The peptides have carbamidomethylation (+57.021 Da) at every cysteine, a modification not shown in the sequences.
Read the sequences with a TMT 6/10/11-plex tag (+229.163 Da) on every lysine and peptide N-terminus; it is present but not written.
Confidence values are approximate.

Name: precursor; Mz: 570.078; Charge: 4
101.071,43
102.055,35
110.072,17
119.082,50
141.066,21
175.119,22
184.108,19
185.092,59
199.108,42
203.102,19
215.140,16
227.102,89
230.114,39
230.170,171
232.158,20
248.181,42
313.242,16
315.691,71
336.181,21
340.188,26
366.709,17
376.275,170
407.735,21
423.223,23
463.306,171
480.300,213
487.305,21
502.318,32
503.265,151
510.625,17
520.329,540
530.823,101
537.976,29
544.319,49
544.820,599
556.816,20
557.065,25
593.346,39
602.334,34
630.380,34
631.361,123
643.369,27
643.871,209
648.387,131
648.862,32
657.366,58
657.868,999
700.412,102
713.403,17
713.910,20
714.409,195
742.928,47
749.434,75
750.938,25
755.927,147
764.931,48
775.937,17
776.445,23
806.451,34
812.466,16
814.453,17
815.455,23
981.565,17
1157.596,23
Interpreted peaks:
m/z 101.071: Imm-Q
m/z 102.055: Imm-E
m/z 185.092: TT-H2O internal
m/z 199.108: EP-CO internal
m/z 203.102: TT internal
m/z 215.140: IT internal
m/z 227.102: EP internal
m/z 230.114: TQ internal
m/z 230.170: cleaved tag
m/z 232.158: y2 2+
m/z 315.691: y4-H2O 2+
m/z 340.188: PEI internal
m/z 366.709: y5-NH3 2+
m/z 376.275: y1
m/z 463.306: y2
m/z 480.300: b5 2+
m/z 487.305: KE internal
m/z 502.318: y3-H2O
m/z 503.265: b3
m/z 520.329: y3
m/z 544.820: b6 2+
m/z 593.346: b7 2+
m/z 602.334: b4
m/z 630.380: y4-H2O
m/z 631.361: y4-NH3
m/z 648.387: y4
m/z 648.862: b8-H2O 2+
m/z 657.868: b8 2+
m/z 713.403: KEPE internal
m/z 714.409: b9 2+
m/z 749.434: y5
m/z 755.927: b10-H2O 2+
m/z 764.931: b10 2+
m/z 806.451: b11-H2O 2+
m/z 815.455: b11 2+
Suggested sequence: GTDVKEPEITTQGSK
Reliability: 99%
Formula: C90[13C]12H172N21[15N]3O33
Calculated mass: 2276.2832 Da
Cleavages seen: 12 of 14
Taxon: Gallus gallus
Neutral mass: 2276.283 Da
Residues the ladder does not order: G1-D3

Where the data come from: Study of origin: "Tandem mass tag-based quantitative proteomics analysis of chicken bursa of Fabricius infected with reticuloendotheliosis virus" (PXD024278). Organism(s): Gallus gallus. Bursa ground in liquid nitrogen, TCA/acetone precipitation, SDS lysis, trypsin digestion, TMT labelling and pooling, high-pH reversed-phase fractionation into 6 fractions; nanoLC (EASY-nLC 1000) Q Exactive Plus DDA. Sample conditions: strain: specific-pathogen-free chicken; material: bursa of Fabricius; fraction: 8. Enzyme: trypsin. How were the spectra acquired? On Q Exactive Plus, using HCD.